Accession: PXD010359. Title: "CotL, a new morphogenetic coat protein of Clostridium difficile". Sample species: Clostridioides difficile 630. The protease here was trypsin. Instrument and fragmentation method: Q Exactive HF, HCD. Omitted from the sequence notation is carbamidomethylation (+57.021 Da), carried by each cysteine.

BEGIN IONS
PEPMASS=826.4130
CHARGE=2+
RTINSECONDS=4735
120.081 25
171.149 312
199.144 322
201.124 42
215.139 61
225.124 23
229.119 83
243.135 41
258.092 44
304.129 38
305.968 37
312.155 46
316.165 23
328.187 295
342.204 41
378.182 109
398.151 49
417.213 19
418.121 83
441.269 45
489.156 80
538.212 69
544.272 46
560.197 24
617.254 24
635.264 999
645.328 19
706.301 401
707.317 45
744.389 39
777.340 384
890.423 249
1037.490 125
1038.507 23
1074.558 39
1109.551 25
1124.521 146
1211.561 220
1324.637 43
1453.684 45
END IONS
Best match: VVELSSFIAAPCCAK
Match probability: 99%
PTMs: only the fixed ones
Mass error: +0.3 ppm
Explained intensity: 90%
Cleavages seen: 11 of 14
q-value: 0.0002
From protein: (R)-2-hydroxy-4-methylpentanoate CoA-transferase (hadA, Q5U921)
Precursor neutral mass: 1650.811 Da
Residues whose order the peaks leave open: C13-K15
Fragment assignments:
378.182	y3+
538.212	y4+
635.264	y5+
706.301	y6+
777.340	y7+
890.423	y8+
1037.490	y9+
1124.521	y10+
1211.561	y11+
1324.637	y12+
1453.684	y13+
199.144	b2+
328.187	b3+
441.269	b4+
201.124	y2-NH3+
744.389	b7-H2O+
171.149	a2+
215.139	internal-EL-CO
225.124	internal-EL-H2O
229.119	internal-VE
243.135	internal-EL
258.092	internal-PC
342.204	internal-VEL
418.121	internal-PCC
489.156	internal-APCC
120.081	imm. F